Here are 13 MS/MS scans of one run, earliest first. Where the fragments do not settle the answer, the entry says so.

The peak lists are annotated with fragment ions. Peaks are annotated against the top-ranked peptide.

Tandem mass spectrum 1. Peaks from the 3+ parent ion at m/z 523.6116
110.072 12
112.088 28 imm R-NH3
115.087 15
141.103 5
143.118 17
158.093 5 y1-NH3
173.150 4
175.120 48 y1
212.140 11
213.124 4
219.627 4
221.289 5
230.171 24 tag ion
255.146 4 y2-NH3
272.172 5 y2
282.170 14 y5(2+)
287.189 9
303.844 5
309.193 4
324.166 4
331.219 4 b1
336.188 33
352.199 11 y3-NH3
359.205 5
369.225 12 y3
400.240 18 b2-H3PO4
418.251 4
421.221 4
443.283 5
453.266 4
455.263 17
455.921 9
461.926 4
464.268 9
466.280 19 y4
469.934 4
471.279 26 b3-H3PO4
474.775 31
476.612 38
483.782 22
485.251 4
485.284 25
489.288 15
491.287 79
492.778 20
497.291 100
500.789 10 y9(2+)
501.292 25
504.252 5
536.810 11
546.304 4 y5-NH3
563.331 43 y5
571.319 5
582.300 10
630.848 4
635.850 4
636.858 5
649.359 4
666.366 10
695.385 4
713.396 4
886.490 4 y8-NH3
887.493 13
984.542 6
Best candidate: [TMT6plex]-TS[Phospho]APPSRPPPPR [tentative, 50%]; [TMT6plex]-TSAPPS[Phospho]RPPPPR [tentative, 45%]
Localization is not certain.
Protein's organism: Mus musculus

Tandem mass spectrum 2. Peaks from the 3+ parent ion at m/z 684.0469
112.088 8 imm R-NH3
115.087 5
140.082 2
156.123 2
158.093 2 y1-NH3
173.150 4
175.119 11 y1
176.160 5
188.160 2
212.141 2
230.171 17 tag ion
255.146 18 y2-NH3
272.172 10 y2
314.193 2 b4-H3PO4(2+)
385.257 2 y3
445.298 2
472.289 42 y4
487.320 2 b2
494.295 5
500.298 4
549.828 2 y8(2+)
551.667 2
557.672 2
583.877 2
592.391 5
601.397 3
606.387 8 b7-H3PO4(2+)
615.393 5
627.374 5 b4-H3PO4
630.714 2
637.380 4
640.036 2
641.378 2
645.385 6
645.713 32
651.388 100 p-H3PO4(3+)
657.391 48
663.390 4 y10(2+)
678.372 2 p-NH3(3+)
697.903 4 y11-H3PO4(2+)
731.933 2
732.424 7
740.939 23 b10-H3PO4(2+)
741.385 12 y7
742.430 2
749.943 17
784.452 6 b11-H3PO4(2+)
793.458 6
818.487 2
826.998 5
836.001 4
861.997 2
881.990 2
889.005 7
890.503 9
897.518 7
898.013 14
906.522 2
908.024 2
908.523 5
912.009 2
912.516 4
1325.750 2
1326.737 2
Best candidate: [TMT6plex]-TRAS[Phospho]QVK[TMT6plex]PGDSLPR [good, 95%]
Backbone bonds with an ion: 8 of 13
Protein's organism: Mus musculus

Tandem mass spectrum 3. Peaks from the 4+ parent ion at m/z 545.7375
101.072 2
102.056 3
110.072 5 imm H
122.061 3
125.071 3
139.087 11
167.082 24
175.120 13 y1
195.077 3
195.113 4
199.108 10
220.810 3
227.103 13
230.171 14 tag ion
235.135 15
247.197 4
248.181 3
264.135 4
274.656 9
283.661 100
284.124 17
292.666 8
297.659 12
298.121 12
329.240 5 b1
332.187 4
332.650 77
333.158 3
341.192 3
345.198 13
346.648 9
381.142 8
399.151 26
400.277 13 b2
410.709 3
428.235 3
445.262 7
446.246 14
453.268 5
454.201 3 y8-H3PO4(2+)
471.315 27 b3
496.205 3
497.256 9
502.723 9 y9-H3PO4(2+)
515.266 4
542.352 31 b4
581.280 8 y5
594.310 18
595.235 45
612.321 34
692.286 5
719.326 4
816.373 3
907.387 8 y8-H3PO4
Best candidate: [TMT6plex]-VAAAAGSGPS[Phospho]PPC[Carbamidomethyl]S[Phospho]PGHDR [fair, 70%]; [TMT6plex]-VAAAAGS[Phospho]GPSPPC[Carbamidomethyl]S[Phospho]PGHDR [speculative, 20%]
Localization is not certain.
Protein's organism: Mus musculus

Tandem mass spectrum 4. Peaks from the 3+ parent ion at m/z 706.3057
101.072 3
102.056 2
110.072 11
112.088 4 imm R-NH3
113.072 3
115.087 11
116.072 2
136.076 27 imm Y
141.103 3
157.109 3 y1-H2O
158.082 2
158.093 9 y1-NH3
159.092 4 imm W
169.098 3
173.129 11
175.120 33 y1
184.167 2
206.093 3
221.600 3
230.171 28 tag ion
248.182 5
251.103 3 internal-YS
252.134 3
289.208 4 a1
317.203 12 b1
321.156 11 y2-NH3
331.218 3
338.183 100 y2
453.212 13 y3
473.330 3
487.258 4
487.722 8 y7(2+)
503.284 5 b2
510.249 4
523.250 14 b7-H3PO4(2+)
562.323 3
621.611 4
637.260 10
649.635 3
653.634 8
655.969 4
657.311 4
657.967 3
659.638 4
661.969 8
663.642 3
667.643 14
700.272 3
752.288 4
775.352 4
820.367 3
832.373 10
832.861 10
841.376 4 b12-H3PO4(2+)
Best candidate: [TMT6plex]-SWS[Phospho]SRDDYSRDDYR [tentative, 45%]; [TMT6plex]-SWSS[Phospho]RDDYSRDDYR [tentative, 40%]
Localization is not certain.
Protein's organism: Mus musculus

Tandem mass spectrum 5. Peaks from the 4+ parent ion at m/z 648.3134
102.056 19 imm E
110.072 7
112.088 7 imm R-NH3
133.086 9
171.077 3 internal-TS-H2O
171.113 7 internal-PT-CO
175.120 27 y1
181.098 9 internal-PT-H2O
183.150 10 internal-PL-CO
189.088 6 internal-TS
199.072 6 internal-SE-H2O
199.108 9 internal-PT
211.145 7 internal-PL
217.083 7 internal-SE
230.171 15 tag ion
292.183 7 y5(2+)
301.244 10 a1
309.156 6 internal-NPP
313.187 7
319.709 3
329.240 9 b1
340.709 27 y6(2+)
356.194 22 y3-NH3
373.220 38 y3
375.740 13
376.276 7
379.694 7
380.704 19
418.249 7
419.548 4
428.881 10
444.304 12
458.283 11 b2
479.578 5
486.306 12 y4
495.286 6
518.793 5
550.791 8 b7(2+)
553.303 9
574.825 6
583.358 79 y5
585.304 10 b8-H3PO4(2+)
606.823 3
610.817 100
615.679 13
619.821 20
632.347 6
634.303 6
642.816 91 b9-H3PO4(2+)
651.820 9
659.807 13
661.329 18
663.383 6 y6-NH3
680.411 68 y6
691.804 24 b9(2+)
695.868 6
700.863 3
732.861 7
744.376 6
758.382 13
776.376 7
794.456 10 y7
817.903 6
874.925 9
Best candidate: [TMT6plex]-VEM[Oxidation]PRQNS[Phospho]DPTSENPPLPTR [firm, 98%]
Backbone bonds with an ion: 10 of 19
Protein's organism: Mus musculus

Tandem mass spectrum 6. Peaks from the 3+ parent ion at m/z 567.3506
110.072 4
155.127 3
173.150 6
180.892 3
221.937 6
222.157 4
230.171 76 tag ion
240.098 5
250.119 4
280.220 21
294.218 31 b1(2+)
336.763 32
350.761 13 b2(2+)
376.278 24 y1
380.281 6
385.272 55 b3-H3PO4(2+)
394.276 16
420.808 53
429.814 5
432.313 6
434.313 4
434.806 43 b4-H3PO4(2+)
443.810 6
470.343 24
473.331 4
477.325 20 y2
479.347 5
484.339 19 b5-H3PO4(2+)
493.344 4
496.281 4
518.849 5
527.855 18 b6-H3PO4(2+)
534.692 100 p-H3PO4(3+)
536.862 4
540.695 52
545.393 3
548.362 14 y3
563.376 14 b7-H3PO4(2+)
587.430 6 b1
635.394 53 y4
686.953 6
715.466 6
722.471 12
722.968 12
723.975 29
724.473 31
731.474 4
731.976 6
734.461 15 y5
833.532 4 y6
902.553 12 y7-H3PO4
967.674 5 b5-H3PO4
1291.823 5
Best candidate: [TMT6plex]-K[TMT6plex]IS[Phospho]VVSATK[TMT6plex] [firm, 99%]
Backbone bonds with an ion: 8 of 8
Protein's organism: Mus musculus

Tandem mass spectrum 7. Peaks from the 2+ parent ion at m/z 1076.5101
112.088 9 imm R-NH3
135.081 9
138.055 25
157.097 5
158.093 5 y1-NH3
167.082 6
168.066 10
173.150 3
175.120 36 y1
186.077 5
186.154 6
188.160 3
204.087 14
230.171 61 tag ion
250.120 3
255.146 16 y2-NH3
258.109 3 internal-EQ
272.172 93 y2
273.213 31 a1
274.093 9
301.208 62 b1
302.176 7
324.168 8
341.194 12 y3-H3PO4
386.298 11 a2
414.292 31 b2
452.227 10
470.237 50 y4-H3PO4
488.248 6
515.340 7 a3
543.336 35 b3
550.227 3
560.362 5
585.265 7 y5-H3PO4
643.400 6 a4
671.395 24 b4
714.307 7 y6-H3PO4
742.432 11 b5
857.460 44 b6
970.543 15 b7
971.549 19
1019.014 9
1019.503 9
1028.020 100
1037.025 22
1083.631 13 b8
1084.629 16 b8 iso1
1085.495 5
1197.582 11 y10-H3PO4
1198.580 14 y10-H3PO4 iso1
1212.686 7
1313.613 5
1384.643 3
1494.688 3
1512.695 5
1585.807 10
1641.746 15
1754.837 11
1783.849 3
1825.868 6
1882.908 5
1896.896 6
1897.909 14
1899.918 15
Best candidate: [TMT6plex]-AIEQADLLQEEDES[Phospho]PR [firm, 99%]
Backbone bonds with an ion: 10 of 15
Protein's organism: Mus musculus

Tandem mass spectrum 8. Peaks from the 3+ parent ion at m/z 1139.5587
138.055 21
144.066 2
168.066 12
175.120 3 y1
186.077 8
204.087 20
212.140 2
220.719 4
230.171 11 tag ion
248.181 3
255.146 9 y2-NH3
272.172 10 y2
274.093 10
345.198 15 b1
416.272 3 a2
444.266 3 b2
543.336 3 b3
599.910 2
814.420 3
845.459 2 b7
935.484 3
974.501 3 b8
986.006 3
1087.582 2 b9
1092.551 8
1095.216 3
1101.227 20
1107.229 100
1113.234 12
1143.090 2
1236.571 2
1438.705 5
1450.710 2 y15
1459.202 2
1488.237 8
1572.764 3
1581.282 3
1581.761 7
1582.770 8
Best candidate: [TMT6plex]-DVVGSGTELQREGS[Phospho]IETLSNSSGSTSGSIPR [fair, 70%]; [TMT6plex]-DVVGSGTELQREGSIET[Phospho]LSNSSGSTSGSIPR [speculative, 5%]
Localization is not certain.

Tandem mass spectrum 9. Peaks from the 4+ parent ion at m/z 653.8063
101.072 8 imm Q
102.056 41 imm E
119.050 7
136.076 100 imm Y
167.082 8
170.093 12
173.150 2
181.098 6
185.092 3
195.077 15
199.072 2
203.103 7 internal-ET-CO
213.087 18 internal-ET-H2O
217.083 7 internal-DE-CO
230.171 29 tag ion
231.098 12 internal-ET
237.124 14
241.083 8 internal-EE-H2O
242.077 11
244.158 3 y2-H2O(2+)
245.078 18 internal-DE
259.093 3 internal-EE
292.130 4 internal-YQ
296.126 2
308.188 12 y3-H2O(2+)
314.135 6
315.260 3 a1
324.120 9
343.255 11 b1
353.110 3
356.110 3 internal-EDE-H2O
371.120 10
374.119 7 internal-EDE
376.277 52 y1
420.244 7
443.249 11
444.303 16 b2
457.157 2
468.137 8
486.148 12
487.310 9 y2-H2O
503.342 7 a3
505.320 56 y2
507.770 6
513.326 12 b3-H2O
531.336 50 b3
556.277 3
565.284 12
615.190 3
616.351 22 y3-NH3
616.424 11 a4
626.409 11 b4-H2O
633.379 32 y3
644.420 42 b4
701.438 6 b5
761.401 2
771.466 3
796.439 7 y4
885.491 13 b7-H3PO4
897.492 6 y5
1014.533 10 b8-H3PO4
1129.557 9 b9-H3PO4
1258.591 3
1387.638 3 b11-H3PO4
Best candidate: [TMT6plex]-LTSIGS[Phospho]DEDEETETYQEK[TMT6plex] [firm, 99%]
Backbone bonds with an ion: 10 of 17

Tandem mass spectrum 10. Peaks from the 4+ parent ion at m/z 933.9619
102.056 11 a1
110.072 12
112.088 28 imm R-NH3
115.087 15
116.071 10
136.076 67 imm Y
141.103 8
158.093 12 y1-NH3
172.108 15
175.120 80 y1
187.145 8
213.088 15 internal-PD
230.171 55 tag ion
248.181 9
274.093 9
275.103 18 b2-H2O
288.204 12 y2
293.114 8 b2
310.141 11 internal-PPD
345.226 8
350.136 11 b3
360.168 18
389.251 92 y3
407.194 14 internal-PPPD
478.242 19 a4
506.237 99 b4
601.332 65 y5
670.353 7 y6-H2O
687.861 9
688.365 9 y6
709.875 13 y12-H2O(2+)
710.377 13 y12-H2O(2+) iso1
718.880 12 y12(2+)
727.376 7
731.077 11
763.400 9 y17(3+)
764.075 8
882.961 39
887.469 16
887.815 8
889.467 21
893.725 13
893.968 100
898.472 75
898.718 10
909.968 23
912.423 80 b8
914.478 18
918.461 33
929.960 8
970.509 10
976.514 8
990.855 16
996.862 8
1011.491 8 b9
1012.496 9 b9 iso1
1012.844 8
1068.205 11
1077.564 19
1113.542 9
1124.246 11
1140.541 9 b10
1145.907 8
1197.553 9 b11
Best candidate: [Acetyl]-SYGRPPPDVEGM[Oxidation]TS[Phospho]LK[TMT6plex]VDNLTYRTSPDTLR [speculative, 35%]; [Acetyl]-SYGRPPPDVEGM[Oxidation]T[Phospho]SLK[TMT6plex]VDNLTYRTSPDTLR [speculative, 25%]; [Acetyl]-SYGRPPPDVEGM[Oxidation]TSLK[TMT6plex]VDNLTYRTS[Phospho]PDTLR [speculative, 10%]; [Acetyl]-SYGRPPPDVEGM[Oxidation]TSLK[TMT6plex]VDNLT[Phospho]YRTSPDTLR [speculative, 10%]
Localization is not certain.
Protein's organism: Mus musculus

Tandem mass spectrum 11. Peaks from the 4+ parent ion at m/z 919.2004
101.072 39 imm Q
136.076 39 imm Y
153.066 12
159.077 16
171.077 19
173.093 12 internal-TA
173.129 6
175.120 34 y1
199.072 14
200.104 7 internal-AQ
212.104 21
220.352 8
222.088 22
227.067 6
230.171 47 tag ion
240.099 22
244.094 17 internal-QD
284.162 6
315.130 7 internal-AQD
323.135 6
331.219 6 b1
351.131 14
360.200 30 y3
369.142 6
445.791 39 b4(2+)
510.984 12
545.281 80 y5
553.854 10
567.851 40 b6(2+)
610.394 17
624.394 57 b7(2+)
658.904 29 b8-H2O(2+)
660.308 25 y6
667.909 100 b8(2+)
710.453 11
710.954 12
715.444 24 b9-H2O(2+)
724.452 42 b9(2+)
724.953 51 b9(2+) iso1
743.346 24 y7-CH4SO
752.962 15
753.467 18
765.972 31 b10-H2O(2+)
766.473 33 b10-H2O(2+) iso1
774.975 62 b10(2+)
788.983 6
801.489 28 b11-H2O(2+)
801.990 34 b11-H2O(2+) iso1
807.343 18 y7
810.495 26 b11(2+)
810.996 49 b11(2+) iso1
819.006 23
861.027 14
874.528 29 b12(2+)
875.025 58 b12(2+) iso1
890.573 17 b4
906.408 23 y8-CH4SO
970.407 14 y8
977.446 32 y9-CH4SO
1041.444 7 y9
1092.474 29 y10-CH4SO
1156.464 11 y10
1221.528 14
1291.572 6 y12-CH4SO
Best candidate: [TMT6plex]-TTTK[TMT6plex]PFISITAQSSTES[Phospho]AQDAYM[Oxidation]DGQGQR [speculative, 35%]; [TMT6plex]-TTTK[TMT6plex]PFISITAQSS[Phospho]TESAQDAYM[Oxidation]DGQGQR [speculative, 25%]; [TMT6plex]-TTTK[TMT6plex]PFISITAQSST[Phospho]ESAQDAYM[Oxidation]DGQGQR [speculative, 20%]; [TMT6plex]-TTTK[TMT6plex]PFISITAQS[Phospho]STESAQDAYM[Oxidation]DGQGQR [speculative, 15%]
Localization is not certain.
Protein's organism: Mus musculus

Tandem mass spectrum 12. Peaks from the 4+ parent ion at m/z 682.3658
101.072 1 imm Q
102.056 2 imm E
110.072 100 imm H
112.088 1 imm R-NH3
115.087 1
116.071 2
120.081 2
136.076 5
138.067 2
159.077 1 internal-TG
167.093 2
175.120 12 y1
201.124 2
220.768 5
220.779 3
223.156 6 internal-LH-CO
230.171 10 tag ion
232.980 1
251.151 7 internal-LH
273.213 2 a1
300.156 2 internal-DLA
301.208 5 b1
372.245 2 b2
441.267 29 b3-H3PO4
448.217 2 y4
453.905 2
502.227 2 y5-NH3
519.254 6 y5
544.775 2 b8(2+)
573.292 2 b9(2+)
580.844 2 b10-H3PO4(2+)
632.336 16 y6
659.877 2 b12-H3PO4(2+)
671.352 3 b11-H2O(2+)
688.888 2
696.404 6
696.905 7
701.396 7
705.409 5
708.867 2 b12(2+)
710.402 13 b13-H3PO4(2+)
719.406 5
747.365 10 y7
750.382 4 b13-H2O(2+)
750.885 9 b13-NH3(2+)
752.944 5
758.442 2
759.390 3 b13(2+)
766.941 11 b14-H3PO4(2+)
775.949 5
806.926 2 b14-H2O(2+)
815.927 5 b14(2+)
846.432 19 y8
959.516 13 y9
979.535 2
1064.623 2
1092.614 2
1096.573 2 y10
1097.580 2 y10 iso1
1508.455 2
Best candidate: [TMT6plex]-AAS[Phospho]PPRAQGITGTLHLVDLAGSER [firm, 99%]
Backbone bonds with an ion: 14 of 23
Protein's organism: Mus musculus

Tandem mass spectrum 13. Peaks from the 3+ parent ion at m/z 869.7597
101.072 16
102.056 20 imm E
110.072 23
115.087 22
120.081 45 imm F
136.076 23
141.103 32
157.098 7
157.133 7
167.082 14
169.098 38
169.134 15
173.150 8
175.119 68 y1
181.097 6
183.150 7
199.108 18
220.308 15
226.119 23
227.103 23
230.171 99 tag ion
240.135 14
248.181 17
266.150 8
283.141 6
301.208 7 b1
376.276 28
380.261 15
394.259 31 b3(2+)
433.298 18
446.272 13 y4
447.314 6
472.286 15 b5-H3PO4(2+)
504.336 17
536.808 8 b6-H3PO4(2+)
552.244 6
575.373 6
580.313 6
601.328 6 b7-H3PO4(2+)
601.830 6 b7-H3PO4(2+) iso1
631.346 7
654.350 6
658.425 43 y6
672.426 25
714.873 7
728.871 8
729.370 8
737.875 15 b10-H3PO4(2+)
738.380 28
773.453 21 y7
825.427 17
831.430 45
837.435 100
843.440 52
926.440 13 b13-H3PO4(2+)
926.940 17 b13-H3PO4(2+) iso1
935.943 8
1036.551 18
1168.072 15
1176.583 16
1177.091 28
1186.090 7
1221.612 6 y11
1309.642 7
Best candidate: [TMT6plex]-AK[TMT6plex]ESS[Phospho]EESGEFDDLVSALR [tentative, 55%]; [TMT6plex]-AK[TMT6plex]ES[Phospho]SEESGEFDDLVSALR [tentative, 45%]
Localization is not certain.
Protein's organism: Mus musculus

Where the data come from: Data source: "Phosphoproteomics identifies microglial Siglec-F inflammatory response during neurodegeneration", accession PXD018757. Sample source (organism): Mus musculus. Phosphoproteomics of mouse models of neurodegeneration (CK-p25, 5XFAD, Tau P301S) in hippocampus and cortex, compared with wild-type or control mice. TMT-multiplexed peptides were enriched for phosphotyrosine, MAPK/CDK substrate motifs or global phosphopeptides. Experimental condition: method: TMT labelled, phosphopeptide enrichment, LC-MS/MS. Cleaved with trypsin. Fragmentation was done with HCD.